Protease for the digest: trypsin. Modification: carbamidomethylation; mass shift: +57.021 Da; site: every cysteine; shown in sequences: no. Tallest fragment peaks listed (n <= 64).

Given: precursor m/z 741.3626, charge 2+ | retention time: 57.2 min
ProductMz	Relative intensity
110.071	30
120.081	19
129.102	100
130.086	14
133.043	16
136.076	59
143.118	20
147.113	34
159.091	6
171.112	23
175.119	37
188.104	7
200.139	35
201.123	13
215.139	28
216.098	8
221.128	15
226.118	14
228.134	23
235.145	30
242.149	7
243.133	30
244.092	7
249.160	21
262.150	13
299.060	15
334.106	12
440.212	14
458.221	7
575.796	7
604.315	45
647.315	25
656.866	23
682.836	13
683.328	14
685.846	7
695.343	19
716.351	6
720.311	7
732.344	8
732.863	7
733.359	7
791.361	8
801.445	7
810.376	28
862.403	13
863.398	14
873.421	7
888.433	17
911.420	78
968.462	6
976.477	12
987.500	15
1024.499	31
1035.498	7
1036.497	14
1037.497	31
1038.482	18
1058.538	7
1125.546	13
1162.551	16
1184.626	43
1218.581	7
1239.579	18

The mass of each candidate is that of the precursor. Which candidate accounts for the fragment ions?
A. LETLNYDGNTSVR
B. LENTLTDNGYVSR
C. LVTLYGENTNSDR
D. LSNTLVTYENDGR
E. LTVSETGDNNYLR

Option B.

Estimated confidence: 99%
Ions assigned:
imm(Y)	136.076
y1	175.119
a2	215.139
b2	243.133
y2	262.150
b4-H2O	440.212
b4	458.221
y6	695.343
y7	810.376
y8	911.420
y9	1024.499
y10	1125.546
y11	1239.579